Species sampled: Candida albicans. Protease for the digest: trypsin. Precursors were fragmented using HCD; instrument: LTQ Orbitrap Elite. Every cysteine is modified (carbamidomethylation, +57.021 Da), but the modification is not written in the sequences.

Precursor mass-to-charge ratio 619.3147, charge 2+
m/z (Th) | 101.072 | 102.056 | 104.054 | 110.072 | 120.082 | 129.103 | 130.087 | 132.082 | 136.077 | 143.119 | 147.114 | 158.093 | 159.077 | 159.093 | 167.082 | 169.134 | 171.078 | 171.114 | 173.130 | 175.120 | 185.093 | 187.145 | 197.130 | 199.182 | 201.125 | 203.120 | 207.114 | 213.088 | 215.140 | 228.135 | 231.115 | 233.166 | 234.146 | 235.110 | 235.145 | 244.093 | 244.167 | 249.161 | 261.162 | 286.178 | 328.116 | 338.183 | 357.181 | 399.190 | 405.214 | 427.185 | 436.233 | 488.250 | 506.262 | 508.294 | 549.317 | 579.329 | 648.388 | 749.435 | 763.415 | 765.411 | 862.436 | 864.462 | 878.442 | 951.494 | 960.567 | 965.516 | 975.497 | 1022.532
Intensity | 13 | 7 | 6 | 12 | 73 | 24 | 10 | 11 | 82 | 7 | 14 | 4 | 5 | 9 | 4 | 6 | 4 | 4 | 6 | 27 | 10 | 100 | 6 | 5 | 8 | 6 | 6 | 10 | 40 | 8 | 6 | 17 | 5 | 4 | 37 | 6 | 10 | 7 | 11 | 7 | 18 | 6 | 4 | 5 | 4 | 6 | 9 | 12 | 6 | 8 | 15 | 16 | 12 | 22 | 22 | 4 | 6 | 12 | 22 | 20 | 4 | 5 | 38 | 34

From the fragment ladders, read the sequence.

The precursor, m/z 619.3147 with charge state 2+, has neutral mass 1236.615 Da.

y ions in order from the C-terminus, measured from water plus a proton (19.018):
y1 175.120: +156.102 = R
y3 436.233: +261.113 = a mass that would fit F + N
y4 549.317: +113.084 = L/I
y5 648.388: +99.071 = V
y6 763.415: +115.027 = D
y7 878.442: +115.027 = D
y8 975.497: +97.055 = P
Delta (MH+ - last y): 262.13 = a mass that would fit V + Y

From these steps alone: {262.13}PDDVL{261.113}R. L = Leu or Ile.

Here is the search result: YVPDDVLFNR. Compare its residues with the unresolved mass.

YV accounts for the 262.13 gap (calc. 262.132).
FN accounts for the 261.113 gap (calc. 261.111).
Calculated mass 1236.614 Da; observed 1236.615 Da.

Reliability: high, 99%
Fragment annotation: y1 +R 175.120; y3 +FN 436.233; y4 +L 549.317; y5 +V 648.388; y6 +D 763.415; y7 +D 878.442; y8 +P 975.497; y8 2+ 488.250; y1-NH3 158.093; a2 235.145; internal PDD 328.116; internal VPDD 427.185; imm. F 120.082; imm. Y 136.077
Probably mixed in: TLASDGIAGLYR, 2+, precursor 618.84. Ions: b2 215.140; b3 286.178; y2 338.183; y4 508.294; y5 579.329; y7 749.435; y8 864.462; y9 951.494; y10 1022.532